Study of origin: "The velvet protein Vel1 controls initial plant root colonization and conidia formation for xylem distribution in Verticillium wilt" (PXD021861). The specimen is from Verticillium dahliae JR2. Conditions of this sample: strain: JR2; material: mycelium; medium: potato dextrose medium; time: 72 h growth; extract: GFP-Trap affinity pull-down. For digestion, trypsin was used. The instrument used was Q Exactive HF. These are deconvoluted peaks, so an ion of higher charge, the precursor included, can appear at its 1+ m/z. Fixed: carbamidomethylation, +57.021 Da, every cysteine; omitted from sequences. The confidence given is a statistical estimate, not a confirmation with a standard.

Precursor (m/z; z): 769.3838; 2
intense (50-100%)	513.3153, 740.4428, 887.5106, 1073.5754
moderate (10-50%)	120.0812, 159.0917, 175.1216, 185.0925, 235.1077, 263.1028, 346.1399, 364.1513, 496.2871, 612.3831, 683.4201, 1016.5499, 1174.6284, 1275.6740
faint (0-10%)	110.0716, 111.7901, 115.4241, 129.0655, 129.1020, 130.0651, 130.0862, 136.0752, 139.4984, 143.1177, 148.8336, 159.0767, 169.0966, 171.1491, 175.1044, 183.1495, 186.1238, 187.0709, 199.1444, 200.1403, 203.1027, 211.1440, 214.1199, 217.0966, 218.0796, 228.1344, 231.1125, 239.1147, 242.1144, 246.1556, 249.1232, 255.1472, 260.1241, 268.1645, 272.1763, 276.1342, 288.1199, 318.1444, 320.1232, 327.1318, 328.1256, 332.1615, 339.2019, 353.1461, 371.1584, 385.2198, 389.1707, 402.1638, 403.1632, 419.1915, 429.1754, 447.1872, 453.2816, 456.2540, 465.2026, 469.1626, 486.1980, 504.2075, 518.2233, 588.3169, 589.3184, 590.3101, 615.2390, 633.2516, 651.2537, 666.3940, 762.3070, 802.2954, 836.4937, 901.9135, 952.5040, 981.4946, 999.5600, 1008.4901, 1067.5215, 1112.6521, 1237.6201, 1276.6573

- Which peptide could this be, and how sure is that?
  N(deam)FTTGEFGAVPAVAR (prob. 99%)

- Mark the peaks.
  120.0812	Imm-F
129.0655	int. GA
159.0767	int. TG
169.0966	int. PA
175.1216	y(1)
185.0925	int. TT-18
187.0709	int. GE
203.1027	int. TT
228.1344	int. GAV
231.1125	int. FT-18
235.1077	a(2)
242.1144	int. TTG-18
246.1556	y(2)
249.1232	int. FT
260.1241	int. TTG
263.1028	b(2)
268.1645	int. AVP
276.1342	int. FGA
288.1199	int. TGE
339.2019	int. AVPA
346.1399	b(3)-18
364.1513	b(3)
447.1872	b(4)-18
465.2026	b(4)
496.2871	y(5)-17
504.2075	b(5)-18
513.3153	y(5)
612.3831	y(6)
633.2516	b(6)-18
666.3940	y(7)-17
683.4201	y(7)
740.4428	y(8)
887.5106	y(9)
1016.5499	y(10)
1073.5754	y(11)
1174.6284	y(12)
1275.6740	y(13)

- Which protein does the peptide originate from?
  Aconitate hydratase, mitochondrial (BJF96_g9031, A0AA44WB10), residues 635 to 649.

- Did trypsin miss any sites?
  No.

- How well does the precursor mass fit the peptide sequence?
  The expected m/z is 769.3859, making the error -2.7 ppm.